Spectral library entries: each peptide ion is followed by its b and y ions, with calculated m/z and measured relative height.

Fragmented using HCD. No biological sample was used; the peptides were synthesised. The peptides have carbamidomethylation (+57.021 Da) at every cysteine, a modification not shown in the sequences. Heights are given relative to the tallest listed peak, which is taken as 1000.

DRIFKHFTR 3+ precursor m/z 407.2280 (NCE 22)
(280.651 1000) (y4 2+);(399.224 200) (b6 2+);(423.235 500) (y3);(532.288 200) (b4)
(560.294 300) (y4);(660.383 400) (b5)

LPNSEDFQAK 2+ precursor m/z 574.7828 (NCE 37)
(147.113 430) (y1);(211.144 250) (b2);(218.150 670) (y2);(325.187 60) (b3)
(346.208 340) (y3);(412.219 30) (b4);(493.277 770) (y4);(518.241 720) (y9 2+)
(541.262 20) (b5);(608.304 530) (y5);(656.289 100) (b6);(737.346 240) (y6)
(803.357 30) (b7);(824.378 880) (y7);(938.421 1000) (y8);(1035.474 160) (y9)

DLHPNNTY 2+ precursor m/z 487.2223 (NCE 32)
(182.081 710) (y1);(229.118 30) (b2);(283.129 140) (y2);(346.162 30) (b6 2+)
(366.177 1000) (b3);(396.685 40) (b7 2+);(577.273 280) (b5);(691.316 500) (b6)
(745.326 10) (y6);(792.363 150) (b7)

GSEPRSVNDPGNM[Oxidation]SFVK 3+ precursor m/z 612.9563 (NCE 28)
(145.061 70) (b2);(147.113 100) (y1);(246.181 40) (y2);(274.103 20) (b3)
(371.184 10) (y6 2+);(393.250 20) (y3);(399.694 10) (y7 2+);(414.204 10) (b8 2+)
(448.221 1000) (y8 2+);(471.717 60) (b9 2+);(480.282 50) (y4);(505.734 70) (y9 2+)
(520.244 20) (b10 2+);(527.257 10) (b5);(548.755 20) (b11 2+);(614.289 20) (b6)
(627.317 60) (y5);(679.294 20) (b13 2+);(713.358 90) (b7);(741.360 100) (y6)
(782.383 350) (y14 2+);(796.344 10) (b15 2+);(798.381 290) (y7);(827.401 120) (b8)
(846.904 70) (y15 2+);(895.434 450) (y8);(942.428 550) (b9);(1010.461 40) (y9)
(1096.502 10) (b11);(1124.504 10) (y10)

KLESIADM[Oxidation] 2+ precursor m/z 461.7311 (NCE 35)
(166.053 1000) (y1);(242.186 70) (b2);(281.080 450) (y2);(352.117 130) (y3)
(371.229 150) (b3);(458.261 90) (b4);(465.201 10) (y4);(571.345 170) (b5)
(642.382 110) (b6);(757.409 220) (b7)

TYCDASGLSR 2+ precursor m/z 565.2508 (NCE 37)
(175.119 140) (y1);(262.151 60) (y2);(265.118 110) (b2);(375.235 30) (y3)
(425.149 10) (b3);(432.257 180) (y4);(433.195 20) (y8 2+);(519.289 320) (y5)
(590.326 710) (y6);(705.353 530) (y7);(865.383 1000) (y8);(1028.447 30) (y9)

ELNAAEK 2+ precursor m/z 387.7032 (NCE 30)
(147.113 640) (y1);(243.134 30) (b2);(266.640 30) (y5 2+);(276.155 400) (y2)
(347.193 700) (y3);(418.230 640) (y4);(428.214 30) (b4);(532.273 1000) (y5)
(645.357 110) (y6)